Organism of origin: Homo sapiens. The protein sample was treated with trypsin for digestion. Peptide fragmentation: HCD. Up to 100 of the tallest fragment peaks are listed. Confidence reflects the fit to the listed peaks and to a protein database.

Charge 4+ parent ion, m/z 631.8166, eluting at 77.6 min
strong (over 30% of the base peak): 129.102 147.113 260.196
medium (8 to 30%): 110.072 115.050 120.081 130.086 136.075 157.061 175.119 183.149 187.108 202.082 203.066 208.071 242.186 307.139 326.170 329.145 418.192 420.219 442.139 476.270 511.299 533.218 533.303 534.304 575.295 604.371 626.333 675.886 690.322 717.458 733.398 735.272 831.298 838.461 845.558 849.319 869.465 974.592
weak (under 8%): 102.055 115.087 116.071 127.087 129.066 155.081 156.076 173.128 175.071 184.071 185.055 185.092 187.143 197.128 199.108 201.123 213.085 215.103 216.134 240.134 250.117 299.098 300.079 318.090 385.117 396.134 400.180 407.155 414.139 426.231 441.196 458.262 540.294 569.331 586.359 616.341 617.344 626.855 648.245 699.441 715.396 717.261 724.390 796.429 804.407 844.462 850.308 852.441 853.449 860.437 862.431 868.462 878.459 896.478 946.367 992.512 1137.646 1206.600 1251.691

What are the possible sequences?
GGSDDSSKDPIDVNYEKLKTDIK
Estimated probability: 0.99

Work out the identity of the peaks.
y1 at 147.113, y2 at 260.196, y4 at 476.270, y5 at 604.371, y6 at 717.458, y7 at 845.558, y8 at 974.592, y9 at 1137.646, y9++ at 569.331, y10 at 1251.691, y11++ at 675.886, y12++ at 733.398, y14++ at 838.461, b2 at 115.050, b3 at 202.082, b9 at 849.319, b10 at 946.367, y1-H2O at 129.102, y1-NH3 at 130.086, y2-H2O at 242.186, y4-H2O at 458.262, y5-H2O at 586.359, y6-H2O at 699.441, y10-H2O++ at 617.344, y12-H2O++ at 724.390, b3-H2O at 184.071, b4-H2O at 299.098, b8-NH3 at 717.261, b9-H2O at 831.298, SDD internal at 318.090, DPI internal at 326.170, DVN internal at 329.145, NYE internal at 407.155, DSSK internal at 418.192, DPID internal at 441.196, imm. E at 102.055, imm. Y at 136.075

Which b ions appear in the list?
b2, b3, b9 and b10.